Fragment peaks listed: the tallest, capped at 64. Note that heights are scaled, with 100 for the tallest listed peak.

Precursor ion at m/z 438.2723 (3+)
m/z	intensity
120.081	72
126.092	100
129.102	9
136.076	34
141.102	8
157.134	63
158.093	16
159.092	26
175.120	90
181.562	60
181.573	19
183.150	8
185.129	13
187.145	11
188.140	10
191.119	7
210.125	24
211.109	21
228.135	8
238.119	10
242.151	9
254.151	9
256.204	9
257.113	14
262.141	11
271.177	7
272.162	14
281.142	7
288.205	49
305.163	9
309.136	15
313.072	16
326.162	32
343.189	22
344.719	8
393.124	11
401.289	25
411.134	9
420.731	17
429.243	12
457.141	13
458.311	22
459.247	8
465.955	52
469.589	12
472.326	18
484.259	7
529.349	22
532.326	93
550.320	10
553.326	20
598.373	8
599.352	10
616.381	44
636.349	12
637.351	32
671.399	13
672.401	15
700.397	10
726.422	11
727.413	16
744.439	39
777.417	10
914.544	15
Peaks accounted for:
- 126.092: imm K(ac)-NH3
- 157.134: a2
- 158.093: y1-NH3
- 175.120: y1
- 185.129: b2
- 271.177: y2-NH3
- 288.205: y2
- 458.311: y3
- 529.349: y4
- 598.373: y5-H2O
- 599.352: y5-NH3
- 616.381: y5
- 726.422: y6-H2O
- 727.413: y6-NH3
- 744.439: y6
- 914.544: y7
Proposed sequence: AIITK(ac)QSAK(ac)IR, probability 0.90
Mods: acetylation on K5 and acetylation on K9 | Molecular formula: C58H105N17O17 | Theoretical neutral mass: 1311.7874 Da | Explained intensity: 37% | Cleavages seen: 8 of 10 | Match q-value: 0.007 | Species: Saccharomyces cerevisiae | Stretches of unproven order: A1-I2, I3-T4

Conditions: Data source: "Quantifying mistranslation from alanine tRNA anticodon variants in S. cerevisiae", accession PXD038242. Taxon: Saccharomyces cerevisiae. Sample details: material: cells; medium: medium lacking leucine and uracil. Enzymatic digestion was performed using trypsin. Note that the data were acquired on Orbitrap Eclipse with HCD fragmentation.